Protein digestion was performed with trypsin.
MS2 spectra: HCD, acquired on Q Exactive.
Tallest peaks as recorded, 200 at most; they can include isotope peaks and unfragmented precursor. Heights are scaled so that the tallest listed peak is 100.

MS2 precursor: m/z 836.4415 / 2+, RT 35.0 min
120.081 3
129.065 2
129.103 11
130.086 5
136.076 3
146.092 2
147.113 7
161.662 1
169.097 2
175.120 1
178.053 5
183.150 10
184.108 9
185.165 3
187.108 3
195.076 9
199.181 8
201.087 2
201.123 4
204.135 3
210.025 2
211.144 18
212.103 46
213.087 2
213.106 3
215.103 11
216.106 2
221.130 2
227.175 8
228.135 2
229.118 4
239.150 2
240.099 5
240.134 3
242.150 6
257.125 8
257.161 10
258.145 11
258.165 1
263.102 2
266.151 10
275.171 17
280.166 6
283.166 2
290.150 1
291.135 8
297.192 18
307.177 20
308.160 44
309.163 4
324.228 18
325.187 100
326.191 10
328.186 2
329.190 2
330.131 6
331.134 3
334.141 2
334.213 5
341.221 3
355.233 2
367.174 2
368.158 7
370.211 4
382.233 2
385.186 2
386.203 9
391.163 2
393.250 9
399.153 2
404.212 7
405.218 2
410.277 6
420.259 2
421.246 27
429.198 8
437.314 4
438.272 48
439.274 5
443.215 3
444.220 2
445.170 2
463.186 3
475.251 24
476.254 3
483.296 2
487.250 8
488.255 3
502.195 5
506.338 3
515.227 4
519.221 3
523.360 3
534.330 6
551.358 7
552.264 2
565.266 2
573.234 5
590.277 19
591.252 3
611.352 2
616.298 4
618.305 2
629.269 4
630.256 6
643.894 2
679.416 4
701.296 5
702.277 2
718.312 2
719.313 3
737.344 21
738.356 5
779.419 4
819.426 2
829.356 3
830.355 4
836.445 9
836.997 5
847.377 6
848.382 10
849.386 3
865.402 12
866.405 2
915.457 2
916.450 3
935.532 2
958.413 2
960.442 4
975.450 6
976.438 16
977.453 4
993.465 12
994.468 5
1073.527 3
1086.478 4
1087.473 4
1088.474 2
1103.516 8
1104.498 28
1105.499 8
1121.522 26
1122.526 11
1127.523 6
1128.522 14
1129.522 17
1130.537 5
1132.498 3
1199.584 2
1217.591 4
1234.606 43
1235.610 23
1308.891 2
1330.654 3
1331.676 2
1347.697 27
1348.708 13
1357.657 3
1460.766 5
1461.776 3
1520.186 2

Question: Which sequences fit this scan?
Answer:
- NPLLIQQQFDAEQK [firm, 99%]

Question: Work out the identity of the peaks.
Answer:
m/z 147.113: y1
m/z 275.171: y2
m/z 404.212: y3
m/z 475.251: y4
m/z 590.277: y5
m/z 737.344: y6
m/z 865.402: y7
m/z 993.465: y8
m/z 1121.522: y9
m/z 1234.606: y10
m/z 1347.697: y11
m/z 1460.766: y12
m/z 779.419: y13^2
m/z 212.103: b2
m/z 325.187: b3
m/z 438.272: b4
m/z 551.358: b5
m/z 679.416: b6
m/z 935.532: b8
m/z 129.103: y1-18
m/z 130.086: y1-17
m/z 257.161: y2-18
m/z 258.145: y2-17
m/z 386.203: y3-18
m/z 848.382: y7-17
m/z 975.450: y8-18
m/z 976.438: y8-17
m/z 1103.516: y9-18
m/z 1104.498: y9-17
m/z 552.264: y9-18^2
m/z 1217.591: y10-17
m/z 1330.654: y11-17
m/z 195.076: b2-17
m/z 307.177: b3-18
m/z 308.160: b3-17
m/z 420.259: b4-18
m/z 421.246: b4-17
m/z 534.330: b5-17
m/z 184.108: a2
m/z 297.192: a3
m/z 410.277: a4
m/z 523.360: a5
m/z 183.150: int PL-28
m/z 199.181: int LL-28
m/z 201.087: int AE
m/z 211.144: int PL
m/z 227.175: int LL
m/z 242.150: int IQ
m/z 257.125: int QQ
m/z 263.102: int FD
m/z 324.228: int PLL
m/z 334.141: int FDA
m/z 355.233: int LIQ
m/z 370.211: int IQQ
m/z 391.163: int QFD
m/z 437.314: int PLLI
m/z 483.296: int LIQQ
m/z 519.221: int QQFD
m/z 120.081: imm. F
m/z 213.106: b2 M+1
m/z 258.165: y2-18 M+1
m/z 309.163: b3-17 M+1
m/z 326.191: b3 M+1
m/z 405.218: y3 M+1
m/z 439.274: b4 M+1
m/z 476.254: y4 M+1
m/z 849.386: y7-17 M+1
m/z 866.405: y7 M+1
m/z 994.468: y8 M+1
m/z 1105.499: y9-17 M+1
m/z 1122.526: y9 M+1
m/z 1235.610: y10 M+1
m/z 1348.708: y11 M+1
m/z 1461.776: y12 M+1

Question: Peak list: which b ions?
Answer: b2, b3, b4, b5, b6 and b8.

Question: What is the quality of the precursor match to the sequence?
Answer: Theory gives m/z 836.4387; the error is then +3.4 ppm.